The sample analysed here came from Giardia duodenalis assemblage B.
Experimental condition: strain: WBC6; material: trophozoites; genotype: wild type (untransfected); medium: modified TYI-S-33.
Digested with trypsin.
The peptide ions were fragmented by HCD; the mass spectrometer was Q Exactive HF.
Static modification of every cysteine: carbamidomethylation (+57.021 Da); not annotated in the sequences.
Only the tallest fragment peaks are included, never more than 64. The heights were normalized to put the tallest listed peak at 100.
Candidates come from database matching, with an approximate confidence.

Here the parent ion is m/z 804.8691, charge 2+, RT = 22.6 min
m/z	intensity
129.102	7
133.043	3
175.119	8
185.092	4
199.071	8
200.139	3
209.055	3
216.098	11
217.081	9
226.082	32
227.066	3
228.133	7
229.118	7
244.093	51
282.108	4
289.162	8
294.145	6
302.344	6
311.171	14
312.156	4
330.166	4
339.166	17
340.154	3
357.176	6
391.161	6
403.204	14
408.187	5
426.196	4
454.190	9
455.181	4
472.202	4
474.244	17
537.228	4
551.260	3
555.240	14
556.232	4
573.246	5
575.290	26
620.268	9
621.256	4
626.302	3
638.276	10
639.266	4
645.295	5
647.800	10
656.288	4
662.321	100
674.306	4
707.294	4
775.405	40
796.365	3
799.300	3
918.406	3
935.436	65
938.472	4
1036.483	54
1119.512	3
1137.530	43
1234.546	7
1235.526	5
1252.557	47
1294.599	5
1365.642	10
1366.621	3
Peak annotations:
133.043,imm. C(cam)
175.119,y1
199.071,internal DT-H2O
200.139,internal NL-CO
216.098,a2
217.081,internal DT
226.082,b2-H2O
227.066,b2-NH3
228.133,internal NL
229.118,internal LD
244.093,b2
289.162,y2
312.156,internal LDT-H2O
330.166,internal LDT
339.166,b3-H2O
340.154,b3-NH3
357.176,b3
403.204,y3
454.190,b4-H2O
455.181,b4-NH3
472.202,b4
474.244,y4
555.240,b5-H2O
573.246,b5
575.290,y5
645.295,y6-NH3
656.288,b6-H2O
662.321,y6
775.405,y7
918.406,y8-NH3
935.436,y8
1036.483,y9
1119.512,y10-H2O
1137.530,y10
1234.546,y11-H2O
1235.526,y11-NH3
1252.557,y11
1365.642,y12
Top hit: ENLDTTCISTANNR [very strong]
Modified residues: only the fixed ones
Chemical formula: C62H105N21O27S
Error: +1.7 ppm
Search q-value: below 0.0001
Protein: Protein 21.1 (QR46_2722, A0A132NT97)
Observed mass: 1607.724 Da
Order not fixed by the main ion series: E1-N2